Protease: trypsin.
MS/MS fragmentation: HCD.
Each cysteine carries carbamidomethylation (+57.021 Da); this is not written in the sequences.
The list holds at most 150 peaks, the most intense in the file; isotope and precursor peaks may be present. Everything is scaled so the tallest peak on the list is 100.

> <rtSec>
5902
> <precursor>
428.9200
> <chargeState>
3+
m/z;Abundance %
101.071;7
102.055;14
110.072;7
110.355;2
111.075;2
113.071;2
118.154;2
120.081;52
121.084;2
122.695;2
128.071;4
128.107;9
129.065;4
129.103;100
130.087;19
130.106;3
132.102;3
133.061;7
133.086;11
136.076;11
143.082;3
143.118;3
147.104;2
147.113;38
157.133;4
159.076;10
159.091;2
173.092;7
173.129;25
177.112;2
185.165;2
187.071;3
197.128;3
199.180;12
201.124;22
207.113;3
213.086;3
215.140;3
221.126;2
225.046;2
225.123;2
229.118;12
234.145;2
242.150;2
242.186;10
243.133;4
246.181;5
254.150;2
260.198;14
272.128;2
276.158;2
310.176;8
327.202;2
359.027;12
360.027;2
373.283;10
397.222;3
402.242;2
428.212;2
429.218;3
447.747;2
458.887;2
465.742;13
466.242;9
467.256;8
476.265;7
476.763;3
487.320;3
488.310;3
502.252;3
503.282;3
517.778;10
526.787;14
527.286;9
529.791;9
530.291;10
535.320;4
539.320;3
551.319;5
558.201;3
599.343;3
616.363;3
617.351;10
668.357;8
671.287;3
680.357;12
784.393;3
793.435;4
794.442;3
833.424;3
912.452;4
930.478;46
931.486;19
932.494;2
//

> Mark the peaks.
* 147.11 = y1
* 260.20 = y2
* 373.28 = y3
* 488.31 = y4
* 617.35 = y5
* 833.42 = y7
* 930.48 = y8
* 465.74 = y8++
* 529.79 = y9++
* 129.10 = y1-H2O
* 130.09 = y1-NH3
* 242.19 = y2-H2O
* 599.34 = y5-H2O
* 199.18 = a2
* 327.20 = int(KPT)
* 558.20 = int(PTDEN(+0.98))
* 671.29 = int(PTDEN(+0.98)L)
* 102.06 = imm. E
* 130.11 = y1-H2O isotope
* 466.24 = y8++ isotope
* 530.29 = y9++ isotope
* 931.49 = y8 isotope
* 932.49 = y8 2nd isotope

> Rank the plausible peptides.
ILKPTDEN(+0.98)LLK
How sure: 99%